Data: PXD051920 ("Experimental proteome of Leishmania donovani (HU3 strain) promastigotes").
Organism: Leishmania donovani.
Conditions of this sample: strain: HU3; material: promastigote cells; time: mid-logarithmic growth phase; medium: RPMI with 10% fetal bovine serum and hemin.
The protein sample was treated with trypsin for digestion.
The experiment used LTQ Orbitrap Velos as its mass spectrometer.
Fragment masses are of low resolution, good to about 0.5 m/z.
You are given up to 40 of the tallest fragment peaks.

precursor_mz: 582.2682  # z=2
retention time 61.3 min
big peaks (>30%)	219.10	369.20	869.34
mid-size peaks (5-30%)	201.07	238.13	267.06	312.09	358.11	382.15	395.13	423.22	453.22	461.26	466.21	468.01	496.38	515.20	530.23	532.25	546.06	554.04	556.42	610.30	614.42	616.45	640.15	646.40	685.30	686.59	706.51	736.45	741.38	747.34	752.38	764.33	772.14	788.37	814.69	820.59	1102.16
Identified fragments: y5+ (610.30); y6+ +M (741.38); y7+ +Q (869.34); b3+ +YMQ (423.22); b4+ +M (554.04); b6+ +YA (788.37); y3-H2O+ (358.11); a2+ (267.06); a3+ (395.13)
ID: YMQMYAQTK, secure, 99%
Theoretical neutral mass: 1162.5151 Da | Error: +5.8 ppm | Share of listed intensity explained: 32% | Backbone bonds with an ion: 4 of 8 | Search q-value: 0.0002